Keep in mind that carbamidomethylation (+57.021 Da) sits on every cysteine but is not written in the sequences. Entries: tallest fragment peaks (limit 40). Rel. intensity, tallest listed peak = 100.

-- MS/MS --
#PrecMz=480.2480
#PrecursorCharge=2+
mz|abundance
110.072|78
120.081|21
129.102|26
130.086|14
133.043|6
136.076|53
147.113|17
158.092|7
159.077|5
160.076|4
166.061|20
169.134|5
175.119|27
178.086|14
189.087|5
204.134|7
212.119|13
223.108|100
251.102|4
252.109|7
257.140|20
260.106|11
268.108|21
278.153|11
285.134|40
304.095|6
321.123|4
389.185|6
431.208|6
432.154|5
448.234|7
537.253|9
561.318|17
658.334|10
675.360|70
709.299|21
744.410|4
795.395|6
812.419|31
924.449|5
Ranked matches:
1) FHNLCLR 99%
Calculated mass: 958.4807 Da
Intensity explained: 47%
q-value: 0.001
Neutral mass: 958.481 Da
Peak labels:
110.072	imm(H)
120.081	imm(F)
133.043	imm(C(cam))
158.092	y1-NH3
175.119	y1
252.109	int(HN)
257.140	a2
285.134	b2
431.208	y3-NH3
448.234	y3
561.318	y4
658.334	y5-NH3
675.360	y5
795.395	y6-NH3
812.419	y6

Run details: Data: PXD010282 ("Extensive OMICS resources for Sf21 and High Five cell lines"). Species in the dataset: Spodoptera frugiperda and Trichoplusia ni. Sample details: strain: Sf21; material: cells; extract: tryptic peptides, high pH reversed-phase prefractionated; method: MaxQuant Andromeda peak list, HCD FTMS. The protein sample was treated with trypsin for digestion. Processing: isotope clusters collapsed and converted to charge 1; other peaks left as measured.